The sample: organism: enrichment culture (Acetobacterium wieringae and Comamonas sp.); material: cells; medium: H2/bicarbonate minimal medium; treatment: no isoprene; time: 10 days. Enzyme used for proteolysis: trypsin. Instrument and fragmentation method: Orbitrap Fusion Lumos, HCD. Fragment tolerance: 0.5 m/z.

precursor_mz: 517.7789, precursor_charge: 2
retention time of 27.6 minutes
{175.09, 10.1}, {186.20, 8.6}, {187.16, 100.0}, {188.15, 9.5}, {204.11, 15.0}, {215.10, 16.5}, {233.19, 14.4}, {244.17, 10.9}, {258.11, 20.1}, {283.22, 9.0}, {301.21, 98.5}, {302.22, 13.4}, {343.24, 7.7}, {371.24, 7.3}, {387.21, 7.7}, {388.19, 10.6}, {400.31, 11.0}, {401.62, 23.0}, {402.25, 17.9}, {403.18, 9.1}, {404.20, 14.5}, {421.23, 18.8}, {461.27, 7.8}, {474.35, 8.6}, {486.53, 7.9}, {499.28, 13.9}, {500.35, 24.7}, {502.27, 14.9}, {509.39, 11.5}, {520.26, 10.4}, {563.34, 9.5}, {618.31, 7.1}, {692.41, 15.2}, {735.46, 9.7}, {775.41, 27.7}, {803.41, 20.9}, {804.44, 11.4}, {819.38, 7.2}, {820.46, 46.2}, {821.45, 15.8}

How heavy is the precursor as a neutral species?
From (m/z − 1.00728) × 2 we get 1033.543 Da.

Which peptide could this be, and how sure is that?
TIQEYVPGK [0.99]

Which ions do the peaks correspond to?
187.16: a2
301.21: y3
820.46: y7
803.41: y7-NH3 or a7
215.10: b2
821.45: y7 13C
692.41: y6
204.11: y2
400.31: y4
563.34: y5
283.22: y3-H2O
186.20: y2-H2O
343.24: b3
618.31: b5-NH3

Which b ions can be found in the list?
b2 and b3.

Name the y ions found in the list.
y2, y3, y4, y5, y6 and y7.

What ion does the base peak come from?
The ion observed at m/z 187.16 is a2. It represents the first 2 residues (TI), charge 1+, minus CO.